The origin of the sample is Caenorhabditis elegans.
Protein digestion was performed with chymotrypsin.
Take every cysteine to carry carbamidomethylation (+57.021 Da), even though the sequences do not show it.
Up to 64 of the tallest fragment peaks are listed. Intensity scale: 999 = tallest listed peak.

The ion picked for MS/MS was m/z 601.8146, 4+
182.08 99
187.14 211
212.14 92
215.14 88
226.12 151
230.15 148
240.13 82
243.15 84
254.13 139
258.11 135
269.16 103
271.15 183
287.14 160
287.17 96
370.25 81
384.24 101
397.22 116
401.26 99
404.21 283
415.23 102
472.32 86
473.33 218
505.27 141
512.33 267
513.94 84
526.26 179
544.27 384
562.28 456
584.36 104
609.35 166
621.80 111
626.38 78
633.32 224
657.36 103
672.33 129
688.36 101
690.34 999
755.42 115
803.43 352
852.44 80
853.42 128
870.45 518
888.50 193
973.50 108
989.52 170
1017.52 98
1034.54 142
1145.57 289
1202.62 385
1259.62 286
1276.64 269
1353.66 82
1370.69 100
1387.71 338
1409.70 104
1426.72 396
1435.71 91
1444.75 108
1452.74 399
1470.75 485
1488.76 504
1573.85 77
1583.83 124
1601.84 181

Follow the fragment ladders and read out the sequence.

Since the precursor at m/z 601.8146 has charge 4+, its neutral mass is 2403.229 Da.

y series, reading in from the C-terminus, initial value water plus a proton (19.018):
y 404.21: +385.19 = a gap of unknown composition
y 505.27: +101.06 = T
y 562.28: +57.01 = G
y 633.32: +71.04 = A
y 690.34: +57.02 = G
y 803.43: +113.09 = L/I
End of the y ladder to MH+: 1600.81 = a gap of unknown composition

b series | from N-terminus | start H+ (1.007):
b2 271.15: +270.14 = a gap (could be N + R, in either order)
b3 384.24: +113.09 = L/I
b4 512.33: +128.09 = K
b5 626.38: +114.05 = N
b6 755.42: +129.04 = E
b7 870.45: +115.03 = D
b8 1017.52: +147.07 = F
b9 1145.57: +128.05 = Q
b10 1259.62: +114.05 = N
b11 1387.71: +128.09 = K
b12 1488.76: +101.05 = T
b13 1601.84: +113.08 = L/I

Putting the steps together: (270.14 Da)LKNEDFQNKTLLGAGT(385.19 Da). This is not a full sequence. Mass does not tell L from I, so L stands for either.

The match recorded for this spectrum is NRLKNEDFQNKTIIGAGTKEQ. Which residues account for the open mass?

NR accounts for the 270.14 gap (calc. 270.144).
KEQ accounts for the 385.19 gap (calc. 385.196).
Calculated mass 2403.251 Da; observed 2403.229 Da.

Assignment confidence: 90%
Peak assignments:
187.14 → int. TI-28
212.14 → int. KT-18
215.14 → int. TI
230.15 → int. KT
243.15 → int. KN
254.13 → b2-17
258.11 → y2-18
269.16 → int. GTK-18
271.15 → b2
287.14 → int. GAGT
287.17 → int. GTK
384.24 → b3
404.21 → y3
505.27 → y4
512.33 → b4
544.27 → y5-18
562.28 → y5
609.35 → b5-17
621.80 → b10-17^2
626.38 → b5
633.32 → y6
672.33 → y7-18
690.34 → y7
755.42 → b6
803.43 → y8
852.44 → b7-18
853.42 → b7-17
870.45 → b7
989.52 → a8
1017.52 → b8
1145.57 → b9
1259.62 → b10
1370.69 → b11-17
1387.71 → b11
1470.75 → b12-18
1488.76 → b12
1573.85 → a13
1583.83 → b13-18
1601.84 → b13